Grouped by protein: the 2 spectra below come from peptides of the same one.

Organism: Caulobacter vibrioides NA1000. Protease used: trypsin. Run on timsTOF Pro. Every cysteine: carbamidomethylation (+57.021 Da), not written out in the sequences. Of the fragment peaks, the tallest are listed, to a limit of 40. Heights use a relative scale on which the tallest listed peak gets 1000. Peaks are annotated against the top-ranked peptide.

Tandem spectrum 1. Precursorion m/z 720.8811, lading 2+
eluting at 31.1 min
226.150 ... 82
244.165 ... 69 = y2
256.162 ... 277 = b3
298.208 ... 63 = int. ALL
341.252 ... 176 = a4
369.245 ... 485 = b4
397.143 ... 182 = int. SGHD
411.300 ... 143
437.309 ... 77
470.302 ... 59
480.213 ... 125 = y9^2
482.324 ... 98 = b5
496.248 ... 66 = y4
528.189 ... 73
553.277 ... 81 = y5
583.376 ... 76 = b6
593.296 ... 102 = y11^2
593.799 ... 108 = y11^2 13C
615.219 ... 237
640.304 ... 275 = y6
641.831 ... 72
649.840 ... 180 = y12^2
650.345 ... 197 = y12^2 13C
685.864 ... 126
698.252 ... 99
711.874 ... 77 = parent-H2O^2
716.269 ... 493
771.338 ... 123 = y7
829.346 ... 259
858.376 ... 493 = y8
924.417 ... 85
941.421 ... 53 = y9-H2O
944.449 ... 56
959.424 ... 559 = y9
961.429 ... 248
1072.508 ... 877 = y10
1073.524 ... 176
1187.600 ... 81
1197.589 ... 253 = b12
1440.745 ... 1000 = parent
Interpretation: AALLLTSMSGHDPK
Chance of being right: 99%
Other contenders: none found

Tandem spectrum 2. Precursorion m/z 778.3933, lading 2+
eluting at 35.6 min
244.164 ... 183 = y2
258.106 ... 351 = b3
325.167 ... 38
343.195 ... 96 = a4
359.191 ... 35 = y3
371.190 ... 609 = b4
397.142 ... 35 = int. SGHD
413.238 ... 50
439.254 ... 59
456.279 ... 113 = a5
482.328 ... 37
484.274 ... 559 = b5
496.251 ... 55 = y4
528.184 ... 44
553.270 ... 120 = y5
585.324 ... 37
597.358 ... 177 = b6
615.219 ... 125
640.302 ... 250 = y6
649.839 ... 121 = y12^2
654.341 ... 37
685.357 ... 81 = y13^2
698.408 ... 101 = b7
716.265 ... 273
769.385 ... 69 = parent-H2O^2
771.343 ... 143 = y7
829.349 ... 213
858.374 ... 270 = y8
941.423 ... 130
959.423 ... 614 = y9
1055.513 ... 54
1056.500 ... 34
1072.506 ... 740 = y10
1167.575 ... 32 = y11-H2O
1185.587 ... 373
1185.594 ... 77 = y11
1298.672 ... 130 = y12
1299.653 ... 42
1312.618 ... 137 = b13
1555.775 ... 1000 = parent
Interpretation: DAALLLTSMSGHDPK
Chance of being right: 99%
Other contenders: none found

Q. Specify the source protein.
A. Glutamyl-tRNA(Gln) amidotransferase subunit A (gatA, B8GZJ5).

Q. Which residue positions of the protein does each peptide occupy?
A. DAALLLTSMSGHDPK (225-239), AALLLTSMSGHDPK (226-239).

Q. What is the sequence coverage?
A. 15/489 residues (3%).